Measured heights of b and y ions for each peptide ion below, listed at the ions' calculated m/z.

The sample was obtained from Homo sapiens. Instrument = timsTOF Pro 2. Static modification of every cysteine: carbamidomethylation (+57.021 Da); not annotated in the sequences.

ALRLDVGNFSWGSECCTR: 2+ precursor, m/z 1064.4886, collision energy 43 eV
569.341 ; intensité 699 b5 / 668.409 ; intensité 500 b6 / 869.324 ; intensité 999 y7 / 1460.568 ; intensité 549 y12 / 1559.637 ; intensité 524 y13

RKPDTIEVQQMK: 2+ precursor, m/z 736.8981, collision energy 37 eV
278.153 ; intensité 202 y2 / 285.203 ; intensité 92 b2 / 406.212 ; intensité 145 y3 / 497.283 ; intensité 999 b4 / 534.270 ; intensité 440 y4 / 598.331 ; intensité 189 b5
633.339 ; intensité 392 y5 / 711.415 ; intensité 106 b6 / 762.381 ; intensité 224 y6 / 840.457 ; intensité 357 b7 / 939.526 ; intensité 290 b8 / 976.513 ; intensité 238 y8
1067.584 ; intensité 229 b9 / 1188.593 ; intensité 44 y10 / 1195.643 ; intensité 106 b10 / 1326.683 ; intensité 154 b11

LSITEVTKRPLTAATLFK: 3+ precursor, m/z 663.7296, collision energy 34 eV
294.181 ; intensité 279 y2 / 407.265 ; intensité 107 y3 / 415.255 ; intensité 473 b4 / 508.313 ; intensité 559 y4 / 579.350 ; intensité 215 y5 / 623.388 ; intensité 279 y11^2+
650.387 ; intensité 107 y6 / 673.911 ; intensité 440 y12^2+ / 723.446 ; intensité 559 y13^2+ / 787.967 ; intensité 505 y14^2+ / 791.962 ; intensité 408 b15^2+ / 838.491 ; intensité 999 y15^2+
848.504 ; intensité 569 b16^2+ / 864.519 ; intensité 516 y8 / 895.033 ; intensité 311 y16^2+ / 938.549 ; intensité 269 y17^2+ / 961.572 ; intensité 494 y9 / 1028.610 ; intensité 462 b9
1125.663 ; intensité 107 b10

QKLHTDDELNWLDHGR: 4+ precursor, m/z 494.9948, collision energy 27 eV
232.140 ; intensité 224 y2 / 299.159 ; intensité 403 y5^2+ / 369.199 ; intensité 932 y3 / 392.198 ; intensité 328 y6^2+ / 419.706 ; intensité 306 b7^2+ / 484.226 ; intensité 760 y4
484.228 ; intensité 701 b8^2+ / 505.762 ; intensité 529 y8^2+ / 507.304 ; intensité 75 b4 / 540.770 ; intensité 82 b9^2+ / 570.283 ; intensité 179 y9^2+ / 597.310 ; intensité 999 y5
627.797 ; intensité 358 y10^2+ / 783.390 ; intensité 485 y6 / 897.433 ; intensité 75 y7

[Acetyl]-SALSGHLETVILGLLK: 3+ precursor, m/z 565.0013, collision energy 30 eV
373.281 ; intensité 121 y3 / 430.302 ; intensité 646 y4 / 543.386 ; intensité 111 y5 / 618.390 ; intensité 646 y11^2+ / 646.900 ; intensité 101 y12^2+ / 656.471 ; intensité 504 y6
690.417 ; intensité 585 y13^2+ / 746.958 ; intensité 999 y14^2+ / 856.587 ; intensité 353 y8 / 985.629 ; intensité 242 y9 / 1098.713 ; intensité 222 y10

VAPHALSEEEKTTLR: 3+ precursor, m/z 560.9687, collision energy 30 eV
374.222 ; intensité 529 y6^2+ / 389.251 ; intensité 470 y3 / 403.214 ; intensité 401 b8^2+ / 405.224 ; intensité 920 b4 / 438.743 ; intensité 392 y7^2+ / 476.262 ; intensité 529 b5
490.298 ; intensité 999 y4 / 546.780 ; intensité 598 y9^2+ / 589.346 ; intensité 333 b6 / 603.322 ; intensité 343 y10^2+ / 618.393 ; intensité 470 y5 / 638.841 ; intensité 842 y11^2+
676.378 ; intensité 245 b7 / 707.370 ; intensité 656 y12^2+ / 747.436 ; intensité 118 y6 / 755.897 ; intensité 578 y13^2+ / 876.479 ; intensité 118 y7 / 1092.553 ; intensité 372 y9
1205.637 ; intensité 999 y10 / 1276.674 ; intensité 98 y11

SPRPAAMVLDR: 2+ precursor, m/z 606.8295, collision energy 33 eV
341.193 ; intensité 999 b3 / 502.298 ; intensité 517 y4 / 509.283 ; intensité 396 b5 / 580.320 ; intensité 207 b6 / 633.339 ; intensité 689 y5 / 704.376 ; intensité 172 y6
711.361 ; intensité 672 b7 / 775.413 ; intensité 413 y7 / 810.429 ; intensité 448 b8 / 872.466 ; intensité 620 y8 / 1038.540 ; intensité 758 b10

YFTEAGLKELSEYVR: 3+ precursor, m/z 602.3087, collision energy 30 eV
311.139 ; intensité 454 b2 / 412.187 ; intensité 131 b3 / 437.251 ; intensité 666 y3 / 512.277 ; intensité 454 y8^2+ / 566.293 ; intensité 504 y4 / 568.819 ; intensité 262 y9^2+
632.848 ; intensité 515 y11^2+ / 653.325 ; intensité 464 y5 / 697.370 ; intensité 101 y12^2+ / 747.894 ; intensité 232 y13^2+ / 766.409 ; intensité 555 y6 / 782.372 ; intensité 404 b7
821.428 ; intensité 605 y14^2+ / 895.452 ; intensité 404 y7 / 1023.547 ; intensité 999 y8 / 1039.510 ; intensité 262 b9 / 1193.652 ; intensité 101 y10 / 1264.690 ; intensité 272 y11

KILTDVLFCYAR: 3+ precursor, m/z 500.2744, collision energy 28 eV
246.156 ; intensité 192 y2 / 285.129 ; intensité 321 y4^2+ / 409.219 ; intensité 229 y3 / 456.318 ; intensité 257 b4 / 569.250 ; intensité 687 y4 / 571.345 ; intensité 816 b5
670.413 ; intensité 578 b6 / 716.318 ; intensité 999 y5 / 783.497 ; intensité 403 b7 / 829.403 ; intensité 192 y6 / 1043.498 ; intensité 229 y8

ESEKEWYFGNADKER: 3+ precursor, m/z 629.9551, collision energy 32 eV
395.196 ; intensité 674 y7^2+ / 432.257 ; intensité 999 y3 / 474.219 ; intensité 279 b4 / 547.283 ; intensité 558 y4 / 603.262 ; intensité 407 b5 / 618.321 ; intensité 558 y5
732.363 ; intensité 430 y6 / 771.870 ; intensité 569 y12^2+ / 789.341 ; intensité 500 b6 / 789.385 ; intensité 720 y7 / 936.453 ; intensité 616 y8 / 952.405 ; intensité 534 b7
1099.517 ; intensité 279 y9 / 1285.596 ; intensité 128 y10